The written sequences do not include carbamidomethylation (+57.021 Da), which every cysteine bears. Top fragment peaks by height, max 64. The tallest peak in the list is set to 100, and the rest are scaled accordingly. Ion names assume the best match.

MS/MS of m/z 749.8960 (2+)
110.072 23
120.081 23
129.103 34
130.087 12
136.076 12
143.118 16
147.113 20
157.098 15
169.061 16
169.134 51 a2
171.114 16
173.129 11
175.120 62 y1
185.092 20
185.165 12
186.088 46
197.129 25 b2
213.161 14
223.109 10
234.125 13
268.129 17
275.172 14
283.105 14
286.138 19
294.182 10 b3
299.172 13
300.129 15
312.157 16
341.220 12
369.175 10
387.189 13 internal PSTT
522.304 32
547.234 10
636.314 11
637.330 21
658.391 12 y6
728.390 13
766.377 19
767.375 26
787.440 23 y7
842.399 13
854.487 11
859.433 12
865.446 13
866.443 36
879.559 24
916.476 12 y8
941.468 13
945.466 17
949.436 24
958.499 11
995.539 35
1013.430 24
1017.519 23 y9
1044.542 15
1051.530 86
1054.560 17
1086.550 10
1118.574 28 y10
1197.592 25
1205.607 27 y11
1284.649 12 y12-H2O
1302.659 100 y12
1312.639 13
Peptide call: PVPSTTEEALEIGR
Match confidence: 90%
Lower-ranked matches: none found
Elemental formula: C64H107N17O24
Monoisotopic mass: 1497.7675 Da
Intensity explained: 29%
Observed mass: 1497.777 Da

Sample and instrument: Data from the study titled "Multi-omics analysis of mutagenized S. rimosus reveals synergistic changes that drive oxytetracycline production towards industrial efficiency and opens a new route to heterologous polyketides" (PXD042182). Sample source (organism): Streptomyces rimosus subsp. rimosus. Peptides were produced with trypsin as the protease. Run on Q Exactive HF. Peaks come from MaxQuant's processed lists, in which most multiply charged fragments are given as 1+.